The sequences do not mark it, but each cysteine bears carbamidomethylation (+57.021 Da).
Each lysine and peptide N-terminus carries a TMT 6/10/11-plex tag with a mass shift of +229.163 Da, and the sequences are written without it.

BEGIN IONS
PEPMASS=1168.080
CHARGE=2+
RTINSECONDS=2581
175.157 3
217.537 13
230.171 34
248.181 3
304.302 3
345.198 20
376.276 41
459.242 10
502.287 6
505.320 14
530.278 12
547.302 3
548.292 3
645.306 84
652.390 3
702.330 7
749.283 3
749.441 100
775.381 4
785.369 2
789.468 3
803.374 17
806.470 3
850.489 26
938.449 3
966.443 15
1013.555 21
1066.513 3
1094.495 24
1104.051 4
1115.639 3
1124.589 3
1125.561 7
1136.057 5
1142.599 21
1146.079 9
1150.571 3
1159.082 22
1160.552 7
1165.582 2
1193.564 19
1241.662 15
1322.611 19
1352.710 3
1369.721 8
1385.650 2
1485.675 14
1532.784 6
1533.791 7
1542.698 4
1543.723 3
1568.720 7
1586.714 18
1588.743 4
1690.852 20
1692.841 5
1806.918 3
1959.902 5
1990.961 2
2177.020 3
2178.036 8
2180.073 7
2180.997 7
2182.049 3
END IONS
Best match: DNADGTYQVEYTPFEK - very high
Formula: C99[13C]8H157N21[15N]2O35; Theoretical neutral mass: 2334.1422 Da; Cleavages seen: 15 of 15; Order taken from the database: none
Assignments: 230.171 intact tag, 345.198 b1+, 376.276 y1+, 459.242 b2+, 502.287 a3+, 505.320 y2+, 530.278 b3+, 645.306 b4+, 652.390 y3+, 702.330 b5+, 749.441 y4+, 775.381 a6+, 785.369 b6-H2O+, 803.374 b6+, 850.489 y5+, 938.449 a7+, 966.443 b7+, 1013.555 y6+, 1094.495 b8+, 1124.589 y7-H2O+, 1125.561 y7-NH3+, 1142.599 y7+, 1159.082 parent-H2O++, 1193.564 b9+, 1241.662 y8+, 1322.611 b10+, 1352.710 y9-NH3+, 1369.721 y9+, 1485.675 b11+, 1532.784 y10+, 1533.791 y10+ isotope, 1568.720 b12-H2O+, 1586.714 b12+, 1690.852 y12+, 1959.902 b15+, 1990.961 y15+

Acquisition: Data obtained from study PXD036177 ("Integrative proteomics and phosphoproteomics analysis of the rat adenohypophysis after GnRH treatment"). Sample organism: Rattus norvegicus. Recorded for this sample: material: adenohypophysis; multiplexed conditions: negative control and GnRH (gonadorelin) treated. The protease used was trypsin. Fragmentation was carried out by HCD, with Q Exactive HF as the instrument.